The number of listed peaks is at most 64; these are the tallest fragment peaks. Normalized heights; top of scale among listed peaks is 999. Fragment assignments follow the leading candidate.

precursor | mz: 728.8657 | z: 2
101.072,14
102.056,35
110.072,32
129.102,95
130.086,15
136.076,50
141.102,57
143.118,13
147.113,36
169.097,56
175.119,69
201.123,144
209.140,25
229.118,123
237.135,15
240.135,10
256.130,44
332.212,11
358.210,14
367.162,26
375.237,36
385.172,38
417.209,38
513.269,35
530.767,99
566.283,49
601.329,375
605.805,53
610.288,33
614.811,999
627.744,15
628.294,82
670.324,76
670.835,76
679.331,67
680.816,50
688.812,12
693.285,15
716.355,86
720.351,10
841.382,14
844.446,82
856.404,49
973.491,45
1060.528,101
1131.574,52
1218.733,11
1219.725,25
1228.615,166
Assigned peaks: y1 +R = 175.119 | y3 +SL = 375.237 | y5 +PE = 601.329 | y6 +D = 716.355 | y7 +K = 844.446 | y8 +E = 973.491 | y9 +S = 1060.528 | y9²⁺ = 530.767 | y10²⁺ +A = 566.283 | y11 +P = 1228.615 | y11²⁺ = 614.811 | y12²⁺ +E = 679.331 | b2 +VE = 229.118 | b8 = 856.404 | y3-NH3 = 358.210 | y11-H2O²⁺ = 605.805 | y12-H2O²⁺ = 670.324 | a2 = 201.123 | precursor-NH3²⁺ = 720.351 | internal PA-CO = 141.102 | internal PA = 169.097 | internal PAS = 256.130 | internal EPAS = 385.172 | internal PASEK = 513.269 | internal PASEKD = 628.294 | immonium E = 102.056
Assignment: VEPASEKDPESLR, probability 99%
Error: -2.5 ppm
Backbone bonds with an ion: 10 of 12
Source protein: ETS translocation variant 3 (ETV3, P41162)
Organism: Homo sapiens

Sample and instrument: In terms of species, the sample is from Homo sapiens. The sample: run type: fraction series; strain: MHCC97H; material: cells; health: hepatocellular carcinoma; method: Q Exactive, data-dependent LC-MS/MS; fraction: fraction 14. Fragmentation = HCD.